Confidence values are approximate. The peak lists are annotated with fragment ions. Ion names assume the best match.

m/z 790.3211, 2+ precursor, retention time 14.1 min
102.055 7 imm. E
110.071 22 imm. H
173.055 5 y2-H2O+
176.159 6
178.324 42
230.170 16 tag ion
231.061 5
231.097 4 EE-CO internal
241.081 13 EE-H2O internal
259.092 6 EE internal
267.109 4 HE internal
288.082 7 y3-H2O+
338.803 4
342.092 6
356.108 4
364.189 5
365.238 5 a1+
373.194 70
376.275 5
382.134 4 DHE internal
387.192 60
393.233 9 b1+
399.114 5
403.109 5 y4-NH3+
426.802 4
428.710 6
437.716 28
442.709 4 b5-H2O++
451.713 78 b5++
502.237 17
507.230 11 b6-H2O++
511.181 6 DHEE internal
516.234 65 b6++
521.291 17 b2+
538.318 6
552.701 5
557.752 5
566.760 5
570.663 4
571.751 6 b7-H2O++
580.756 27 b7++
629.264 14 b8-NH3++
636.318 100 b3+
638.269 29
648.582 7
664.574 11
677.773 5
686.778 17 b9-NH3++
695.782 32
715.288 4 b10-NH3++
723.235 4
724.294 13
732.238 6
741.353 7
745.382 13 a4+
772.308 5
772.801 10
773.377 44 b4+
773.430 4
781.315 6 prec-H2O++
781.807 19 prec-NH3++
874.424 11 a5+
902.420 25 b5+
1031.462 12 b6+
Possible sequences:
- (tmt)-YQDHEEENDGD [98%]
Monoisotopic mass: 1578.6273 Da
Precursor mass error: +0.2 ppm
Matched intensity: 58%
Source protein: Histidine-rich calcium-binding protein (Hrc, Q9WVE4)
Protein positions: 238-248
Organism: Mus musculus
Termini: one end was not made by the enzyme
Stretches of unproven order: N8-D11

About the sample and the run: Species of origin: Mus musculus. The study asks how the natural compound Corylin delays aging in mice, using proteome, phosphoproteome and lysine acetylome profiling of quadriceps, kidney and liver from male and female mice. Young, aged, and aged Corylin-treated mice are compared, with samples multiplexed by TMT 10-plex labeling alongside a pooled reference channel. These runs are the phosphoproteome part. The sample: strain: C57BL/6J; material: quadriceps muscle; extract: TiO2 phosphopeptide enrichment (acetyl-lysine flow-through); sex: female; mixed groups: young, aged, aged + Corylin, pooled reference. The proteins had been digested by trypsin. Spectrometer: Orbitrap Fusion Lumos.